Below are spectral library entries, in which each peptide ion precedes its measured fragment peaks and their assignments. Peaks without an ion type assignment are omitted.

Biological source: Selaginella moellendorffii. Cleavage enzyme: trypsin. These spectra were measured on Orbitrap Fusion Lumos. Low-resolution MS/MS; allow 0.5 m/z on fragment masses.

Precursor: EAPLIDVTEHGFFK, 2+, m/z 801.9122
393.3 (rel. 3) b4-H2O
441.5 (rel. 2) y3
498.4 (rel. 3) y4
524.5 (rel. 3) b5
621.5 (rel. 3) b6-H2O
635.5 (rel. 4) y5
702.2 (rel. 100) y12^2
764.5 (rel. 4) y6
793.3 (rel. 85) prec-H2O^2
865.6 (rel. 13) y7
866.7 (rel. 5) y7 M+1
964.7 (rel. 11) y8
965.7 (rel. 5) y8 M+1
1079.8 (rel. 34) y9
1080.7 (rel. 13) y9 M+1
1087.8 (rel. 3) b10-H2O
1088.8 (rel. 2) b10-H2O M+1
1105.8 (rel. 5) b10
1192.9 (rel. 10) y10
1193.9 (rel. 4) y10 M+1
1291.9 (rel. 2) b12-H2O
1310.0 (rel. 4) b12
1439.0 (rel. 3) b13-H2O
Reliability: secure

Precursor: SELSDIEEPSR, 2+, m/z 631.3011
359.3 (rel. 19) y3
488.4 (rel. 23) y4
599.5 (rel. 19) y5-H2O
617.4 (rel. 45) y5
622.4 (rel. 100) prec-H2O^2
645.5 (rel. 14) b6
774.5 (rel. 27) b7
775.5 (rel. 16) b7 M+1
845.6 (rel. 15) y7
903.5 (rel. 24) b8
904.6 (rel. 10) b8 M+1
932.8 (rel. 34) y8
Reliability: probable

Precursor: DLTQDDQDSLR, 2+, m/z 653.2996
330.2 (rel. 5) b3
375.3 (rel. 4) y3
440.3 (rel. 6) b4-H2O
490.4 (rel. 5) y4
539.5 (rel. 84) y9^2
601.4 (rel. 9) y5-NH3
618.4 (rel. 6) y5
644.3 (rel. 100) prec-H2O^2
733.5 (rel. 14) y6
816.7 (rel. 6) b7
848.6 (rel. 38) y7
849.5 (rel. 12) y7 M+1
931.6 (rel. 6) b8
976.7 (rel. 28) y8
977.7 (rel. 10) y8 M+1
1077.8 (rel. 12) y9
1078.7 (rel. 7) y9 M+1
Reliability: secure